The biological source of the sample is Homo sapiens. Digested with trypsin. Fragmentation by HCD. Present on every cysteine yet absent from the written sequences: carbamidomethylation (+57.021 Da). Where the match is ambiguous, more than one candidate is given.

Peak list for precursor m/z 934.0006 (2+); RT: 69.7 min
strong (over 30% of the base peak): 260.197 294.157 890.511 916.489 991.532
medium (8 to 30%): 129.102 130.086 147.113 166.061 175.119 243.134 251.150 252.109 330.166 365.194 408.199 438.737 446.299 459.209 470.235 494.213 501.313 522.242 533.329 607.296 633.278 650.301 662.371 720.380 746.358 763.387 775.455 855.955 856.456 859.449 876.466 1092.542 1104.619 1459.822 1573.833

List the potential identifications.
#1 (carb)-LHNNQLISELESSVIK	99%

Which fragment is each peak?
129.10 a1, 130.09 y1-NH3, 147.11 y1, 243.13 EL internal, 252.11 HN internal, 260.20 y2, 294.16 b2, 330.17 ISE internal, 408.20 b3, 446.30 y4, 459.21 SELE internal, 470.24 NNQL internal, 494.21 HNNQ internal, 522.24 b4, 533.33 y5, 633.28 b5-NH3, 650.30 b5, 662.37 y6, 746.36 b6-NH3, 763.39 b6, 775.46 y7, 855.96 y15++, 856.46 y15++ iso1, 859.45 b7-NH3, 876.47 b7, 991.53 y9, 1092.54 b9, 1104.62 y10, 1573.83 y14

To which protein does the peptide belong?
Cytospin-B (SPECC1, Q5M775), residues 680 to 695.

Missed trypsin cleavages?
No site was missed.